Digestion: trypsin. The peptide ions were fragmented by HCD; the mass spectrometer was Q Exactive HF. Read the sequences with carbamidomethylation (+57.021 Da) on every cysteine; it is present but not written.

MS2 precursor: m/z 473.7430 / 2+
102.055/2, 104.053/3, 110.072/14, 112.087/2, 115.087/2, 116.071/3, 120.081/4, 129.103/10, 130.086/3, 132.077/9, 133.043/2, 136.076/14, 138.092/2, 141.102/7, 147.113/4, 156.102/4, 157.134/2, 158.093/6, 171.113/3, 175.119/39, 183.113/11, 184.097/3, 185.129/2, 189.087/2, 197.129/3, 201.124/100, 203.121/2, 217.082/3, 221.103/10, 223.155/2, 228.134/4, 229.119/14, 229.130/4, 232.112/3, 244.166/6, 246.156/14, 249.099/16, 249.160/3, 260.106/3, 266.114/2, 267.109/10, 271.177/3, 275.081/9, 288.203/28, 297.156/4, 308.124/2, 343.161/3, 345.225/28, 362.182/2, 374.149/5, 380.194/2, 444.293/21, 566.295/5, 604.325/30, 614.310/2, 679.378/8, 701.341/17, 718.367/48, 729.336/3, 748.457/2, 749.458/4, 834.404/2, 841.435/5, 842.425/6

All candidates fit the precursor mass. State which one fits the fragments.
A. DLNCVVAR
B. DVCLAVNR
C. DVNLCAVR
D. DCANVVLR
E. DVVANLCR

Answer: A

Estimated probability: 0.99
Annotated peaks: 175.119 (y1), 246.156 (y2), 345.225 (y3), 444.293 (y4), 604.325 (y5), 718.367 (y6), 229.119 (b2), 343.161 (b3), 158.093 (y1-NH3), 229.130 (y2-NH3), 201.124 (a2), 171.113 (int. VA), 228.134 (int. LN), 232.112 (int. CV-CO), 260.106 (int. CV), 275.081 (int. NC), 374.149 (int. NCV), 112.087 (Imm-R-NH3), 133.043 (Imm-C(cam))